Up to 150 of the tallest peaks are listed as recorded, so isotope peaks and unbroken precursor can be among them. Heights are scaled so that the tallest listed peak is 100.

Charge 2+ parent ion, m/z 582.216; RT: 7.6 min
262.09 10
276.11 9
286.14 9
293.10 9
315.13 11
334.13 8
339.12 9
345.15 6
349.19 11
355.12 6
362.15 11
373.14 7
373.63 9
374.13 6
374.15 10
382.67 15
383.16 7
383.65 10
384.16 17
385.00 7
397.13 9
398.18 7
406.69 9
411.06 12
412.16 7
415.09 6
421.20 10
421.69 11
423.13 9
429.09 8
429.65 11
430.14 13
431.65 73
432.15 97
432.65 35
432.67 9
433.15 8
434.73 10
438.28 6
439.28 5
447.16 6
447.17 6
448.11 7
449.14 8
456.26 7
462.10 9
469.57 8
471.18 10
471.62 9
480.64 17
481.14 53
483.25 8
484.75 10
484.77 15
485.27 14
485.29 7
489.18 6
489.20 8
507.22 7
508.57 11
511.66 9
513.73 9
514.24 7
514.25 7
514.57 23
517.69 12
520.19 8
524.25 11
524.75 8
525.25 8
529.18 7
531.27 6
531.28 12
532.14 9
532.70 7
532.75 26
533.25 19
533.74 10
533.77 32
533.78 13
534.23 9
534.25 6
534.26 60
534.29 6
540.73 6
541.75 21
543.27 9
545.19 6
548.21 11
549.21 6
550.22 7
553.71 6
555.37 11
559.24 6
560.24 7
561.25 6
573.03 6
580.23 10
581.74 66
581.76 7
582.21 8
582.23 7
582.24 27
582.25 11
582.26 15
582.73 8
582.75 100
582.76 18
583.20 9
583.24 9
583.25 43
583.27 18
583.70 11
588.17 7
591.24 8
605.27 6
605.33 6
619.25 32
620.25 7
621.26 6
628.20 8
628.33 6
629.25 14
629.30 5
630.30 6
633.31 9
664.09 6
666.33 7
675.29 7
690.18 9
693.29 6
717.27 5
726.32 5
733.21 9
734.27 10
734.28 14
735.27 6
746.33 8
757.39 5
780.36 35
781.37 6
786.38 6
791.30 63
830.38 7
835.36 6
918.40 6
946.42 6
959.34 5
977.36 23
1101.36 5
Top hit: GEGEGDATY[Phospho]GK
Certainty: medium, 80%
Runners-up: something unlisted (very low, 20%)
Ion assignments: 355.12 is b4-H2O; 373.14 is b4; 430.14 is y3-NH3; 447.16 is y3; 489.18 is y9++; 545.19 is b6; 548.21 is y4; 549.21 is y4 isotope; 553.71 is y10++; 619.25 is y5; 620.25 is y5 isotope; 717.27 is b8; 734.27 is y6; 735.27 is y6 isotope; 791.30 is y7; 959.34 is y9-H2O; 977.36 is y9

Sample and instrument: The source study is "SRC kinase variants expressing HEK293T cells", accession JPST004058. Sample source (organism): Homo sapiens. Protease used: trypsin.